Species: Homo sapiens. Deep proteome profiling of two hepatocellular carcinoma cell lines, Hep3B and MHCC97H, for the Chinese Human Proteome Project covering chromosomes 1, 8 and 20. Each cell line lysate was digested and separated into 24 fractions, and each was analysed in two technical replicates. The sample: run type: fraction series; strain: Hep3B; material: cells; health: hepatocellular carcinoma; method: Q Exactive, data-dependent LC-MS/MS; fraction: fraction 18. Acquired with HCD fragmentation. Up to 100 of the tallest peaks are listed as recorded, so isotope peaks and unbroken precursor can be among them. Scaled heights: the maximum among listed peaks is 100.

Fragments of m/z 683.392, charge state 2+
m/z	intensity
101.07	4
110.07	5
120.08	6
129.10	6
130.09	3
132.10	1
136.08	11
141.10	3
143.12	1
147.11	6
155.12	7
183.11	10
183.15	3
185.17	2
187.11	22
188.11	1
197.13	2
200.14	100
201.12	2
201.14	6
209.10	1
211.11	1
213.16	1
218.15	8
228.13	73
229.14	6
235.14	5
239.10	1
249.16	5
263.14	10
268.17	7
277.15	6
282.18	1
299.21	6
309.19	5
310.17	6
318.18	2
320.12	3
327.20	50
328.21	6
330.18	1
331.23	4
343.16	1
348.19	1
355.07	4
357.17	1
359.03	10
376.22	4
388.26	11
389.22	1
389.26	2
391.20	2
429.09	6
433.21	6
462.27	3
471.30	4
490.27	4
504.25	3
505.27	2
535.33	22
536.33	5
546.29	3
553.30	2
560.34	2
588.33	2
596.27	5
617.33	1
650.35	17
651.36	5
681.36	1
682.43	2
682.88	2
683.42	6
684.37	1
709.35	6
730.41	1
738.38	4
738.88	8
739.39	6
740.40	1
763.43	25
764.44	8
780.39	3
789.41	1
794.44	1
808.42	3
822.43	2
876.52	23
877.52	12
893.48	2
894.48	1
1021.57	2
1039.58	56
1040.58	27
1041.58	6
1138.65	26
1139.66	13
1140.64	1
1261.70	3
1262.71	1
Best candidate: NLVYIIDFGLAK
Assignment confidence: 99%
Could also be: -
PTMs: none; Monoisotopic mass: 1364.7704 Da; Explained intensity: 78%; Cleavages seen: 10 of 11; Precursor neutral mass: 1364.769 Da; Stretches of unproven order: N1-L2
Ion assignments:
* 120.08 = imm(F)
* 129.10 = y(1)-H2O
* 130.09 = y(1)-NH3
* 136.08 = imm(Y)
* 147.11 = y(1)
* 185.17 = int. LV-CO
* 200.14 = a(2)
* 201.12 = y(2)-NH3
* 201.14 = a(2) M+1
* 211.11 = b(2)-NH3
* 213.16 = int. LV
* 218.15 = y(2)
* 228.13 = b(2)
* 229.14 = b(2) M+1
* 235.14 = int. VY-CO
* 249.16 = int. YI-CO
* 263.14 = int. VY
* 277.15 = int. YI
* 299.21 = a(3)
* 309.19 = b(3)-H2O
* 310.17 = b(3)-NH3
* 318.18 = int. FGL
* 320.12 = int. DFG
* 327.20 = b(3)
* 328.21 = b(3) M+1
* 331.23 = y(3)
* 376.22 = int. LVY
* 388.26 = y(4)
* 389.22 = int. FGLA
* 389.26 = y(4) M+1
* 433.21 = int. IDFG
* 462.27 = a(4)
* 490.27 = b(4)
* 505.27 = int. YIID
* 535.33 = y(5)
* 536.33 = y(5) M+1
* 650.35 = y(6)
* 651.36 = y(6) M+1
* 763.43 = y(7)
* 764.44 = y(7) M+1
* 876.52 = y(8)
* 877.52 = y(8) M+1
* 1021.57 = y(9)-H2O
* 1039.58 = y(9)
* 1040.58 = y(9) M+1
* 1041.58 = y(9) M+2
* 1138.65 = y(10)
* 1139.66 = y(10) M+1